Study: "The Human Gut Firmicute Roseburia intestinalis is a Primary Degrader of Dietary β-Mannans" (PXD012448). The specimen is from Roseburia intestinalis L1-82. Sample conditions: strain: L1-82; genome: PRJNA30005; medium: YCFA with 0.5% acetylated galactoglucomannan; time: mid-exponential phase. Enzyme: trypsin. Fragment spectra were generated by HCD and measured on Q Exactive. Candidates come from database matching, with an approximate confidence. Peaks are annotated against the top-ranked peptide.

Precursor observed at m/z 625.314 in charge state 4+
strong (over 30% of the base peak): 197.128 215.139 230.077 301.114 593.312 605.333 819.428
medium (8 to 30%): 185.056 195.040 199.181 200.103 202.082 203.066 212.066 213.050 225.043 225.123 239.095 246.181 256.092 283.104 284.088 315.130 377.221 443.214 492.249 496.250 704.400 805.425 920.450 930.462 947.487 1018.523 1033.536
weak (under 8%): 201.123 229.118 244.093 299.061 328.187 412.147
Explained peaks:
805.43  y7
920.45  y8
1033.54  y9
1018.52  y18-H2O++
225.12  b2-H2O
215.14  a2
Best hit: EISDGDFFKNQALLDGMENVKK
Probability: 60%
Close rivals: anything else - 40%
Neutral mass: 2497.227 Da
Further peaks fit a co-eluting peptide: DNAQDVLDMVK (2+), giving b2 230.08, y2 246.18, b3 301.11, y3 377.22, y4 492.25, y5 605.33, y6 704.40, y7 819.43, y8 947.49